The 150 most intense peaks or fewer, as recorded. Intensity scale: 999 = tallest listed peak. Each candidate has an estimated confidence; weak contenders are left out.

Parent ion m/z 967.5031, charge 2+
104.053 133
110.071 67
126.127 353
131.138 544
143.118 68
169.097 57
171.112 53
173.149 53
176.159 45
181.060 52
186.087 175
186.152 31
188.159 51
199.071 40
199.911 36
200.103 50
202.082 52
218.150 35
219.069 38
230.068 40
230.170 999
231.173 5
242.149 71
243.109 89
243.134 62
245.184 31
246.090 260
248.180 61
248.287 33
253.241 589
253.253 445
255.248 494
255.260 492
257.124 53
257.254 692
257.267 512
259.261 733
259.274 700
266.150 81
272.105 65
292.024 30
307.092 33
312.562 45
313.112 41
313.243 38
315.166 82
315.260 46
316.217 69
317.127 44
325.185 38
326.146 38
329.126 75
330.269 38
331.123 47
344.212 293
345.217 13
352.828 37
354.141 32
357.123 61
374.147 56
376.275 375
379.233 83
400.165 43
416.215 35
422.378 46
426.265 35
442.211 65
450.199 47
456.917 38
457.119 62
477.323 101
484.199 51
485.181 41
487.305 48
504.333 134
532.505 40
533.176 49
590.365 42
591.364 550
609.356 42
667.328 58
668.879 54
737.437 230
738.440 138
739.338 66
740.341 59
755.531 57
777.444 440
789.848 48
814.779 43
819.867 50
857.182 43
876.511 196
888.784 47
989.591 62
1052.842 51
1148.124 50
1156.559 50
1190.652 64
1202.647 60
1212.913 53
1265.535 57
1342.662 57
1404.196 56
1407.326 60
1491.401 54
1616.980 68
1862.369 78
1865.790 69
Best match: MNAGAGLESNLVWSQK[+229.1629]
Confidence: very high, 99%
Formula: C81[13C]4H137N22[15N]O26S | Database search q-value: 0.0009 | Protein: Vitellogenin domain-containing protein (MGAL_10B068583, A0A8B6DJL7) | Species: Mytilus galloprovincialis | Observed mass: 1932.992 Da | Residues whose order the peaks leave open: M1-N2, A5-N10
Labelled peaks: 376.275 = y1 +K[+229.1629] | 504.333 = y2 +Q | 591.364 = y3 +S | 777.444 = y4 +W | 876.511 = y5 +V | 989.591 = y6 +L | 246.090 = b2 +MN | 317.127 = b3 +A | 374.147 = b4 +G | 487.305 = y2-NH3 | 357.123 = b4-NH3 | 484.199 = b6-H2O | 485.181 = b6-NH3 | 104.053 = Imm-M | 230.170 = whole tag | 126.127 = tag reporter | 131.138 = tag reporter | 231.173 = whole tag iso1

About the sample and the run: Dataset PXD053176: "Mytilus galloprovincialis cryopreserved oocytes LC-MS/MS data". This one is from Mytilus galloprovincialis. Recorded for this sample: material: oocytes; multiplexed conditions: seawater control, DMSO 1.5 M, ethylene glycol 1.5 M, each cryoprotectant with flash freezing or monitored slow freezing; fraction: 5. The protease here was trypsin. Analysis was carried out on LTQ Orbitrap Elite.